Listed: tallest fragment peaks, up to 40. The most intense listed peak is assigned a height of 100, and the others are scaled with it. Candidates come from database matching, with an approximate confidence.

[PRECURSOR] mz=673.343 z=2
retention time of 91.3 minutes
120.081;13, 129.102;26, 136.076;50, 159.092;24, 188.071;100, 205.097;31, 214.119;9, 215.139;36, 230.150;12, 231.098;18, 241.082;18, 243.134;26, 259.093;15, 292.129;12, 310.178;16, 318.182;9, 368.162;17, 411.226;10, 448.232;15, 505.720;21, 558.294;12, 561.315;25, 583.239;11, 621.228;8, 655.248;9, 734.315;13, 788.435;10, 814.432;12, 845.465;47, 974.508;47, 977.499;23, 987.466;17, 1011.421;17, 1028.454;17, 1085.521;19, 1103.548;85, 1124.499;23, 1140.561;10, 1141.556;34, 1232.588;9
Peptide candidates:
1) LEEEGNLLRSW	0.99
Calculated monoisotopic mass: 1344.6674 Da
Share of listed intensity explained: 45%
Bond coverage: 9 of 10
Organism: Homo sapiens
Observed mass: 1344.671 Da
Matched peaks: immonium W at 159.092, y1 at 205.097, a2 at 215.139, EE-CO internal at 231.098, EE-H2O internal at 241.082, b2 at 243.134, EE internal at 259.093, y2 at 292.129, y3 at 448.232, y4 at 561.315, y6 at 788.435, y7 at 845.465, y8 at 974.508, y9 at 1103.548, y10 at 1232.588

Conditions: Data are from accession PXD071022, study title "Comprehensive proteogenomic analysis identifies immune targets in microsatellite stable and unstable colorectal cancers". The sample material stems from Homo sapiens. Sample details: material: primary tumor tissue (colon); clinical group: colorectal signet ring cell carcinoma; extract: HLA class I peptides (W6/32 immunoprecipitation). Enzyme: none (no digestion step). The instrument in this experiment was Orbitrap Ascend.